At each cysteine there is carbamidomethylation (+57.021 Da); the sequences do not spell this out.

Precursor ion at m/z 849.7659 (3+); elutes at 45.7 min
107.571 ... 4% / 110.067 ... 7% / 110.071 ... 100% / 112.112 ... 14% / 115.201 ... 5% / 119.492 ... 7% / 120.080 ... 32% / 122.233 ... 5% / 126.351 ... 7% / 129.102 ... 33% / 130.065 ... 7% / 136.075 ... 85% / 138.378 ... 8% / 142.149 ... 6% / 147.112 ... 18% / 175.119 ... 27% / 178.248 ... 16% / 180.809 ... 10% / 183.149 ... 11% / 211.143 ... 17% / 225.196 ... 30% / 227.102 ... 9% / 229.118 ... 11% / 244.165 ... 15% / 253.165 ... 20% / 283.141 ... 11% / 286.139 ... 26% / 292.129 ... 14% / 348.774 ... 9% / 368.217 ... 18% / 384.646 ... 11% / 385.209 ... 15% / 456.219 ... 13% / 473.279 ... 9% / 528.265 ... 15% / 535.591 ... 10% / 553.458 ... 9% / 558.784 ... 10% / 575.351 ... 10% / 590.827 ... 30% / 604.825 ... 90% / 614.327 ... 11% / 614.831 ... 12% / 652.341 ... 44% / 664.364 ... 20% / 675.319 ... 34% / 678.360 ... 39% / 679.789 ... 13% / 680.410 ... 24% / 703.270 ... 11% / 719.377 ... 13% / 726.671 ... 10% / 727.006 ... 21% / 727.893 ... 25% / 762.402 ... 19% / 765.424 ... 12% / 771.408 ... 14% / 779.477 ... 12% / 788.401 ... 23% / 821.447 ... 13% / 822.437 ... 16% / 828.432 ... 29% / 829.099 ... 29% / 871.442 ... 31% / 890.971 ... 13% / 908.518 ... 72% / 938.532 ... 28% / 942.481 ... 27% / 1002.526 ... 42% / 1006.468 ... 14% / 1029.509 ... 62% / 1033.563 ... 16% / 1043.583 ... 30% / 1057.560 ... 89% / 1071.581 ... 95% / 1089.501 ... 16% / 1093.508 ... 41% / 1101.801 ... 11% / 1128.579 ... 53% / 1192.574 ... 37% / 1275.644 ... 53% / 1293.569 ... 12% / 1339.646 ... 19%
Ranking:
1. IRPLAEVEYHFVSAM(+15.99)IWANER (near certain, 99%)
PTMs: oxidation on M15
Molecular formula: C116H175N31O32S
Theoretical neutral mass: 2546.2740 Da
Mass error: +0.7 ppm
Matched intensity: 58%
Bond coverage: 11 of 20
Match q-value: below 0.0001
Neutral mass: 2546.276 Da
Annotated peaks:
ion	m/z
Imm-H	110.071
Imm-F	120.080
Imm-Y	136.075
y1	175.119
internal-PL-CO	183.149
internal-PL	211.143
internal-EV	229.118
b2-NH3	253.165
b10++	604.825
y5	675.319
b11++	678.360
b6	680.410
b12-NH3++	719.377
b12++	727.893
b13-H2O++	762.402
b13++	771.408
b7	779.477
y6	788.401
parent-CH4SO+++	828.432
b15-H2O++	871.442
b8	908.518
y8-CH4SO	942.481
y8	1006.468
y9-CH4SO	1029.509
a9	1043.583
b9	1071.581
y9	1093.508
y10-CH4SO	1128.579
y10	1192.574
y11-CH4SO	1275.644
y11	1339.646

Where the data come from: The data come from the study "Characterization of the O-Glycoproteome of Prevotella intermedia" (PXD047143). Source species: Prevotella intermedia ATCC 25611 = DSM 20706. Experimental condition: strain: ATCC 25611. Peptides were generated by digestion with trypsin. Analysis was carried out on Orbitrap Fusion Lumos.